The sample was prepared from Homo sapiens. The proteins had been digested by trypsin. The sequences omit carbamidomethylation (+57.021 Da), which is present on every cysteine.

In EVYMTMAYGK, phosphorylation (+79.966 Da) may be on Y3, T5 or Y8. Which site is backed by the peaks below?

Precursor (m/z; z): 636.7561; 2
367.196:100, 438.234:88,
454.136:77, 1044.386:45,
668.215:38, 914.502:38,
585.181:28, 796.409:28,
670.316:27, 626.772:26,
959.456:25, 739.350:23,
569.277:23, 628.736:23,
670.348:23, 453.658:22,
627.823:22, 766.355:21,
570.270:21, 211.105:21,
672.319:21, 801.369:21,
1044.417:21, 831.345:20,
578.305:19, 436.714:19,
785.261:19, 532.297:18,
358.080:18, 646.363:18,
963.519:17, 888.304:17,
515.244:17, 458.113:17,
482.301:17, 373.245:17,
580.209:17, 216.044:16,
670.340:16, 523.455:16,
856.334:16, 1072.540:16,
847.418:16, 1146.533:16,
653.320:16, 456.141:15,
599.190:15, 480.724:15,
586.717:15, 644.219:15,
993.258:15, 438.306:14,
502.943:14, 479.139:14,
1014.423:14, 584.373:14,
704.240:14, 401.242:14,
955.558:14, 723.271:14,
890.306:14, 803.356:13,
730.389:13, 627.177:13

Putting the modification on Y3 matches y6 at 670.316 and y7 at 801.369; putting it on T5 does not. Looking at y3 at 367.196, y4 at 438.234 and y6 at 670.316, the match is with Y3, not with Y8. Answer: Y3 (EVY(+79.97)MTMAYGK).

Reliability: very high
Peak annotations: b2-18 (211.11); imm. Y(ph) (216.04); y3 (367.20); y4 (438.23); b3-18 (454.14); y5 (569.28); b4-18 (585.18); y6 (670.32); b5 (704.24); y7 (801.37); b7-18 (888.30); y8 (1044.39)